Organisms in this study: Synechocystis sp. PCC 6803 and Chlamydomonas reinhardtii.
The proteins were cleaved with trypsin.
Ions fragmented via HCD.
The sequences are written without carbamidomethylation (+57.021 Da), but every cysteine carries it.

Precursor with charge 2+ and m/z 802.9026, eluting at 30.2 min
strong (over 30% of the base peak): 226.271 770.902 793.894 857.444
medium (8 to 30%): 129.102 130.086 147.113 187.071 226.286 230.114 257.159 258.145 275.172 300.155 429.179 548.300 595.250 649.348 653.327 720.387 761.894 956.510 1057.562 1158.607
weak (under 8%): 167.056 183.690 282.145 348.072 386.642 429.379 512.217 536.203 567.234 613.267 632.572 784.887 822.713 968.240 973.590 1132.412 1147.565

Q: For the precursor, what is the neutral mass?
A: Take the m/z, subtract 1.00728, multiply what remains by 2, and you get 1603.791 Da.

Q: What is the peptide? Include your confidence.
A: EGLM[Oxidation]TTVHATTATQK
Reliability: high

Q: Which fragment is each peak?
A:
857.444,y8
770.902,precursor-CH4SO^2
793.894,precursor-H2O^2
720.387,y7
1057.562,y10
129.102,y1-H2O
1158.607,y11
956.510,y9
653.327,y12^2
187.071,b2
300.155,b3
649.348,y6
258.145,y2-NH3
147.113,y1
130.086,y1-NH3
429.179,b4-H2O
275.172,y2
548.300,y5
257.159,y2-H2O
230.114,internal TQ
282.145,b3-H2O

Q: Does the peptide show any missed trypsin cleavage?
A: None present.